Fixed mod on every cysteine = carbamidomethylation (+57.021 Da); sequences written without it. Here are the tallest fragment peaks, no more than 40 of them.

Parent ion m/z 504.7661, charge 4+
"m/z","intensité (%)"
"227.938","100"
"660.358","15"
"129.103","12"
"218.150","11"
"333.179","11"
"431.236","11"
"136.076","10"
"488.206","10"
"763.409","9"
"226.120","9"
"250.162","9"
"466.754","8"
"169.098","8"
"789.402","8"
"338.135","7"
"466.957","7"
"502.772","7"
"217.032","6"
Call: KHELPSAPAAPQEDLVDAK
Probability correct: 90%
Modified residues: none
Elemental formula: C88H142N24O30
Matched intensity: 26%
Bonds covered: 5 of 18
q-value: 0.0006
Taxon: Heterocephalus glaber
Precursor neutral mass: 2015.035 Da
Order taken from the database: K1-A7, P8-Q12, D14-V16, A18-K19
Fragment matches: y2 = 218.150 | y3 = 333.179 | y6 = 660.358 | y7 = 789.402 | b7 = 763.409 | y1-H2O = 129.103

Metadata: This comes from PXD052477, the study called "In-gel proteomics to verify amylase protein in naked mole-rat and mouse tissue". Species in the dataset: Mus musculus and Heterocephalus glaber. Sample details: extract: in-gel tryptic digest. Cleavage enzyme: trypsin. Precursors were fragmented using HCD; instrument: Orbitrap Exploris 480.